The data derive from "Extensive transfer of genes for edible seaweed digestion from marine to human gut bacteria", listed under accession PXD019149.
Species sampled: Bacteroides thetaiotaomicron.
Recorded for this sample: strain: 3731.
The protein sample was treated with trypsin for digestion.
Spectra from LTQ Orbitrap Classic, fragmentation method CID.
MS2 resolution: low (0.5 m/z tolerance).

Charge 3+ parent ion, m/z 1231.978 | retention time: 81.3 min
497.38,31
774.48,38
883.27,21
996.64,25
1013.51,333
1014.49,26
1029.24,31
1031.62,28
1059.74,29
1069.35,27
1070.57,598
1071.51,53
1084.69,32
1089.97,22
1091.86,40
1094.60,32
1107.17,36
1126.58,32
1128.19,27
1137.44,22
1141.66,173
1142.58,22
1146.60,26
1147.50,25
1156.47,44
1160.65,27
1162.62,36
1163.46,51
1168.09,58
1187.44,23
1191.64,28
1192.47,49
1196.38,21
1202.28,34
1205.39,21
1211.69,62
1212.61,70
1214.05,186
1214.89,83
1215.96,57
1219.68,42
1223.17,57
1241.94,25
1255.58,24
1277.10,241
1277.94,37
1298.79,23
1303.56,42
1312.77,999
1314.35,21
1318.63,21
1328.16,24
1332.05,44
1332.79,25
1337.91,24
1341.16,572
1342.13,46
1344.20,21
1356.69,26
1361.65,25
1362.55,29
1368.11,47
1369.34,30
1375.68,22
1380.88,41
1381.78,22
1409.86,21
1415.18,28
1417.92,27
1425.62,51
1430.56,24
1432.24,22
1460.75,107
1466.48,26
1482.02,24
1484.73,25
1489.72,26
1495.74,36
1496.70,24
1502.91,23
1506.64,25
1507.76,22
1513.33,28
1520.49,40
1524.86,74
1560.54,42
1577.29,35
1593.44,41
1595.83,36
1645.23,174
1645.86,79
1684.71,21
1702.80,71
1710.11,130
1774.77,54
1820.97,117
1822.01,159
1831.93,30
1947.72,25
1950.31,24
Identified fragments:
774.48,y8
1013.51,y11
1014.49,y11 isotope
1070.57,y12
1094.60,b10-NH3
1107.17,b21++
1141.66,y13
1142.58,y13 isotope
1212.61,y14
1277.10,b25++
1312.77,b26++
1341.16,b27++
1524.86,b32++
1595.83,b34++
1645.23,b35++
1702.80,b15
1710.11,b36++
1831.93,b16
Best candidate: EVNELATILKEEYGIEPAAAAVAVAAGPAAGAAAVEEK
Conf.: 99%
Modifications: none | Elemental formula: C163H265N41O56 | Theoretical neutral mass: 3692.9149 Da | Explained intensity: 54% | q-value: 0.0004 | Measured neutral mass: 3692.912 Da | Residues whose order the peaks leave open: E1-I15, P17-A21, V22-V24, P28-A30, G31-A32, E37-K38